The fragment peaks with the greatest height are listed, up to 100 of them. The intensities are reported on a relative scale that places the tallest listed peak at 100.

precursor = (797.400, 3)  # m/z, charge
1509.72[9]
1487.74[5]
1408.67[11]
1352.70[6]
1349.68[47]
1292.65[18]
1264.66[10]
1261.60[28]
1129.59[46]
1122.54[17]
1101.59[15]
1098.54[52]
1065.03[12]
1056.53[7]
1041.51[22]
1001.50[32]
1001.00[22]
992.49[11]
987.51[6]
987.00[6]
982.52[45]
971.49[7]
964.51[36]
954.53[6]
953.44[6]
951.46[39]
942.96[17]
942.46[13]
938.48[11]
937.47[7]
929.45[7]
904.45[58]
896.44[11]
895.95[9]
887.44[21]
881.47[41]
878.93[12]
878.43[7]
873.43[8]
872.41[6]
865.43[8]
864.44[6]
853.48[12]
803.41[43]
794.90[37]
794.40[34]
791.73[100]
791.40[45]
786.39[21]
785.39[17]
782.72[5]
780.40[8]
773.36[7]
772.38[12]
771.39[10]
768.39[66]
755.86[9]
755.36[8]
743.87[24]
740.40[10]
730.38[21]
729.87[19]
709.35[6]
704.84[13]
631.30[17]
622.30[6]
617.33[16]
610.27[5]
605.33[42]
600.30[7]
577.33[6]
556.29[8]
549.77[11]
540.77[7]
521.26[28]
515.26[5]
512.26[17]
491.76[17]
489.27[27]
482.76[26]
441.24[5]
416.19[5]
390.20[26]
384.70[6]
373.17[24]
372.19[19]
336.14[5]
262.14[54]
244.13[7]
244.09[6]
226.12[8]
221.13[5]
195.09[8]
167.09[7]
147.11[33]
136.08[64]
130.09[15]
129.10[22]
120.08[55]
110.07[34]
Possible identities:
#1 RMGFLYLTFYGHTWQVQDK, confident, 99%
Chemical formula: C113H160N28O28S
Protein: Gamma-butyrobetaine dioxygenase (BBOX1, O75936)
Location: 168-186
Protein's organism: Homo sapiens
Assignments: imm H (110.07), imm F (120.08), y1-H2O (129.10), y1-NH3 (130.09), imm Y (136.08), y1 (147.11), internal GH-CO (167.09), internal GH (195.09), internal QD (244.09), y2-H2O (244.13), y2 (262.14), internal MGF (336.14), y3-H2O (372.19), y3-NH3 (373.17), b6^2 (384.70), y3 (390.20), internal TWQ (416.19), b7^2 (441.24), b8-H2O^2 (482.76), y4 (489.27), b8^2 (491.76), y8-H2O^2 (512.26), internal TWQV (515.26), y8^2 (521.26), y9-H2O^2 (540.77), y9^2 (549.77), b9-H2O^2 (556.29), y5-NH3 (600.30), b5 (605.33), y5 (617.33), y10-H2O^2 (622.30), y10^2 (631.30), y11^2 (704.84), a6 (740.40), b12^2 (743.87), y12^2 (755.36), y12^2 13C (755.86), b6 (768.39), y6-H2O (785.39), parent-H2O^3 (791.40), parent-NH3^3 (791.73), b13^2 (794.40), b13^2 13C (794.90), y6 (803.41), a7 (853.48), b7-NH3 (864.44), b14-H2O^2 (878.43), b14-NH3^2 (878.93), b7 (881.47), b14^2 (887.44), y7 (904.45), b15-H2O^2 (942.46), b15-NH3^2 (942.96), b15^2 (951.46), b8-H2O (964.51), b8 (982.52), b16-NH3^2 (992.49), b16^2 (1001.00), b16^2 13C (1001.50), y8 (1041.51), b17-NH3^2 (1056.53), b17^2 (1065.03), y9 (1098.54), a9 (1101.59), b18^2 (1122.54), b9 (1129.59), y10 (1261.60), a10 (1264.66), b10 (1292.65), b11 (1349.68), y11 (1408.67), y12 (1509.72)

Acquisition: The sample was prepared from Homo sapiens. The peptides result from digestion with trypsin. Fragmentation used: HCD.